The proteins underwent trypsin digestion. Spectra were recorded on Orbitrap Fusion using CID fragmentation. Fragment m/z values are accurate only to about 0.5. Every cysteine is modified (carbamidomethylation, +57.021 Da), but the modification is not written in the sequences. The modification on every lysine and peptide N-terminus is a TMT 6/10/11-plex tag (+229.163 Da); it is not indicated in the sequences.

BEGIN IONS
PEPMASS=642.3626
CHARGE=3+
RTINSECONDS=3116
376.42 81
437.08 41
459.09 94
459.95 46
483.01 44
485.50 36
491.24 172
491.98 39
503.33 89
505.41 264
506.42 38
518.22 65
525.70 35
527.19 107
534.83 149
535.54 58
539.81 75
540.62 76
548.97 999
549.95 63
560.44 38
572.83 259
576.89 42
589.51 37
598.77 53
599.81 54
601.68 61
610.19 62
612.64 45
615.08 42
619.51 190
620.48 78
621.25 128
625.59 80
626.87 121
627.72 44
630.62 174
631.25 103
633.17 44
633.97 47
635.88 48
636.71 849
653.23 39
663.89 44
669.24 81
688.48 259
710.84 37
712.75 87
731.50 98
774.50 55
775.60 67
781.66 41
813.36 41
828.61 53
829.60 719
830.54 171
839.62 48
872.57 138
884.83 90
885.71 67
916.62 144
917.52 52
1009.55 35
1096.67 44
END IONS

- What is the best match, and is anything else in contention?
  ALALNCHSPINEK 99%

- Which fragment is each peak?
  y1 at 376.42 | y6++ at 459.09 | b3 at 485.50 | y2 at 505.41 | y2 13C at 506.42 | y7++ at 527.19 | b8++ at 548.97 | y3 at 619.51 | y3 13C at 620.48 | p-H2O+++ at 636.71 | b12++ at 775.60 | y5 at 829.60 | y5 13C at 830.54 | b6 at 872.57 | y6 at 916.62 | y6 13C at 917.52 | b7 at 1009.55 | b8 at 1096.67

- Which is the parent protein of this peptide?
  E3 ubiquitin-protein ligase UHRF1 (Uhrf1, Q8VDF2), residues 512 to 524.